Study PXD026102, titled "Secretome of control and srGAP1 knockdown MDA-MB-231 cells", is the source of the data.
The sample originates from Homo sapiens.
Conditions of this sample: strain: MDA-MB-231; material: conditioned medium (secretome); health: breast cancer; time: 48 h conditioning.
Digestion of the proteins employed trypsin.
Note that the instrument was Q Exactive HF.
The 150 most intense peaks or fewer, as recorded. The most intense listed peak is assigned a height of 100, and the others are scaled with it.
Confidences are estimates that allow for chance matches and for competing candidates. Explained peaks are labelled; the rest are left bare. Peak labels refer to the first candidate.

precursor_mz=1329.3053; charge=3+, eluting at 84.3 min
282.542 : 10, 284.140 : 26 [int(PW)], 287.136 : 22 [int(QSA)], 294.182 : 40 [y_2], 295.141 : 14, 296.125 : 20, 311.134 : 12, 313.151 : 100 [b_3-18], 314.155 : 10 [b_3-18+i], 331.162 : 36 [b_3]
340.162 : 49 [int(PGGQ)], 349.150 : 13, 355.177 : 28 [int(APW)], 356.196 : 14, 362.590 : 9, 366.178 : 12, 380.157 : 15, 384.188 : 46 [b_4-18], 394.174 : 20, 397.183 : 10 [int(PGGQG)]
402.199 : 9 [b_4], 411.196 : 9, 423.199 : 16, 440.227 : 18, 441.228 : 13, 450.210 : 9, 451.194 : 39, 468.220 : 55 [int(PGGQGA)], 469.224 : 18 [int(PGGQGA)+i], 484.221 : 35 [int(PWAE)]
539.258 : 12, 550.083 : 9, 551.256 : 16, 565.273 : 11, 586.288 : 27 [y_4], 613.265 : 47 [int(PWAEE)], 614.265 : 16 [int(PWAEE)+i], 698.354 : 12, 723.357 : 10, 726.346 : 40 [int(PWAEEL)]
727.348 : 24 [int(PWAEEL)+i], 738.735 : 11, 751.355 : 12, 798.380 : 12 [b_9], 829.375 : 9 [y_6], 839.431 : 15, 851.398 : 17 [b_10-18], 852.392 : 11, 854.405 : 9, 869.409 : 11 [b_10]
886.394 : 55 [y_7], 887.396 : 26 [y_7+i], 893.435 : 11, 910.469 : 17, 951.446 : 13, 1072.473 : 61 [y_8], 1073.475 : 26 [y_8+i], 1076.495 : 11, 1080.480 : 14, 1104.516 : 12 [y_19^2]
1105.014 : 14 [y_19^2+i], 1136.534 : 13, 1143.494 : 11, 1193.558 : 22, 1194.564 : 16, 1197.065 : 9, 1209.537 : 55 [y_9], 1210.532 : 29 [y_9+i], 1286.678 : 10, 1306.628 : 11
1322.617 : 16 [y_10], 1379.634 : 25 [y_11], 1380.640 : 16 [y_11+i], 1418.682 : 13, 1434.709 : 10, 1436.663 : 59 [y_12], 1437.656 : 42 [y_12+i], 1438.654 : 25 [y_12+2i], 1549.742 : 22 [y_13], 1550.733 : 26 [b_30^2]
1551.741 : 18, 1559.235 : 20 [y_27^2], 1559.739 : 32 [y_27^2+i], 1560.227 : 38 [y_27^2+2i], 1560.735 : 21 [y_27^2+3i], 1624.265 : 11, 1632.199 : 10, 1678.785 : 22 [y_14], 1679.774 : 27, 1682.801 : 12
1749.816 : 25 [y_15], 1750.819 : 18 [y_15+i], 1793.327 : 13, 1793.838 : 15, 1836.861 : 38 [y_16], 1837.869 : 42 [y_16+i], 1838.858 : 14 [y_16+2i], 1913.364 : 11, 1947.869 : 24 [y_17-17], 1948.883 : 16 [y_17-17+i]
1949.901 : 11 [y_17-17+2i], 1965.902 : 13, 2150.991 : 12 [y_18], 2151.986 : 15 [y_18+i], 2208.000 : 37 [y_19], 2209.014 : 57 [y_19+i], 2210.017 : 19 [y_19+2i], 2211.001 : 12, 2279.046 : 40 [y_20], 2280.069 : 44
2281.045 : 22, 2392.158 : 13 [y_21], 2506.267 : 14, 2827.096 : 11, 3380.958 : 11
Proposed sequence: TQTAPGGQGAPWAEELLAGWQSAELGGLHWGQDYEFK
Reliability: high, 99%
Mods: none; Chemical formula: C181H257N47O56; Explained intensity: 68%; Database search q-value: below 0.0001; Source protein: Roundabout homolog 4 (ROBO4, Q8WZ75); Residues: 286-322; Species: Homo sapiens; Measured neutral mass: 3984.894 Da